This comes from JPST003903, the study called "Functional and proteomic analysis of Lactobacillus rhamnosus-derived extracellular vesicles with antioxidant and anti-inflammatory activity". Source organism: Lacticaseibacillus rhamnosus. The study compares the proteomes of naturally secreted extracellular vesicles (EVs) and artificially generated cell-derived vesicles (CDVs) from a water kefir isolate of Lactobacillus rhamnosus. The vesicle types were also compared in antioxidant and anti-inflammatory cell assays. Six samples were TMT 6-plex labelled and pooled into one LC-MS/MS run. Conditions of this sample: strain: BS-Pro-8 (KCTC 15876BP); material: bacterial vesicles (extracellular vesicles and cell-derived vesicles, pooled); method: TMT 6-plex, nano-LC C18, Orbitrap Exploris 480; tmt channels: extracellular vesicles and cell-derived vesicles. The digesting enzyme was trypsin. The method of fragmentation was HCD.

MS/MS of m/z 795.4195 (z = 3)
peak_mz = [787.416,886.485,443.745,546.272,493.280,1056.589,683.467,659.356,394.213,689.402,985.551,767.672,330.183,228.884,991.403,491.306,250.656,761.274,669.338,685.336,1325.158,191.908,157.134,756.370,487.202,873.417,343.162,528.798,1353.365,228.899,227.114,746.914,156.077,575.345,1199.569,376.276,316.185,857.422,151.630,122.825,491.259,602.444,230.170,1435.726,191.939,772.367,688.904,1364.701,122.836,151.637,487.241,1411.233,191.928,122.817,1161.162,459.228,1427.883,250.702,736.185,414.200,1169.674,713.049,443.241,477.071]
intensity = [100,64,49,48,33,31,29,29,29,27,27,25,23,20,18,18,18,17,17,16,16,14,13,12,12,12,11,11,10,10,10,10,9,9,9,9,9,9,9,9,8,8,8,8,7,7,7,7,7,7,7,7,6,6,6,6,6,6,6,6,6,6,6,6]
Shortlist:
1. (+229.16)-SNDIQVVAINDLTSPTM(+15.99)LAH: very high, 99%
Modified residues: a TMT 6/10/11-plex tag on the N-terminus and oxidation on M17
Elemental formula: C99[13C]4H171N26[15N]O35S
Precursor error: +4.6 ppm
Backbone bonds with an ion: 12 of 19
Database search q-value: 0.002
From protein: Glyceraldehyde-3-phosphate dehydrogenase (gap, A0A0E3CRJ7)
Taxon: Lacticaseibacillus rhamnosus
Observed mass: 2383.237 Da
Stretches of unproven order: S1-D3, N10-L12, P15-L18
Identified fragments: 156.077 [y1] | 227.114 [y2] | 685.336 [y6] | 772.367 [y7] | 873.417 [y8] | 546.272 [b3] | 659.356 [b4] | 787.416 [b5] | 886.485 [b6] | 985.551 [b7] | 1056.589 [b8] | 1169.674 [b9] | 343.162 [internal NDI] | 414.200 [internal AIND] | 459.228 [internal PTM(+15.99)L] | 230.170 [cleaved tag]